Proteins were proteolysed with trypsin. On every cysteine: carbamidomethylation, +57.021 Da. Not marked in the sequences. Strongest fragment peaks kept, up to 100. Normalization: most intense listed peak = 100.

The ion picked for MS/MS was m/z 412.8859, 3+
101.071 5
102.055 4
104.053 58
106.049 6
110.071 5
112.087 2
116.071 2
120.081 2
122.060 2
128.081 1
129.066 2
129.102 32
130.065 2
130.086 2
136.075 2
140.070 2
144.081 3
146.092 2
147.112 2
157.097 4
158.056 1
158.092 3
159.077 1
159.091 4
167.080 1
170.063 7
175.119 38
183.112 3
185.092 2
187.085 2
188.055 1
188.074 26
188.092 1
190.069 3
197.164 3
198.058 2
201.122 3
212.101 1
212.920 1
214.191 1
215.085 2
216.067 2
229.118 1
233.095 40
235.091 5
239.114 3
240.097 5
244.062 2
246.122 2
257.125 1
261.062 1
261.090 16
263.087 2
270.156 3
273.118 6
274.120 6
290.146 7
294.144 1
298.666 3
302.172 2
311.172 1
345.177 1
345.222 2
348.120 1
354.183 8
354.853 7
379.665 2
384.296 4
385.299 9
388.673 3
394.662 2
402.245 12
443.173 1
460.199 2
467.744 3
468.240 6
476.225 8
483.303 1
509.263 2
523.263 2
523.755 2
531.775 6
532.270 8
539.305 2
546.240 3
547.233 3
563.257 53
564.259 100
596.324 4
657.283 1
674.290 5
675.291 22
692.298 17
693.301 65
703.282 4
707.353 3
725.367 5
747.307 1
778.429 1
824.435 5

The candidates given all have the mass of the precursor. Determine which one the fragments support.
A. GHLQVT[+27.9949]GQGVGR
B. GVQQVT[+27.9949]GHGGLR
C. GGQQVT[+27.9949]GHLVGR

Option B: GVQQVT[+27.9949]GHGGLR.

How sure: 90%
Explained peaks:
Q immonium 101.07
H immonium 110.07
R-NH3 immonium 112.09
a2 129.10
b2 157.10
y1-NH3 158.09
y1 175.12
y5²⁺ 270.16
y6²⁺ 298.67
y3 345.22
y7-H2O²⁺ 354.18
y4 402.25
y9-H2O²⁺ 467.74
y9-NH3²⁺ 468.24
y10-NH3²⁺ 532.27
y5 539.31
y6 596.32
y7-H2O 707.35
y7 725.37
y8 824.44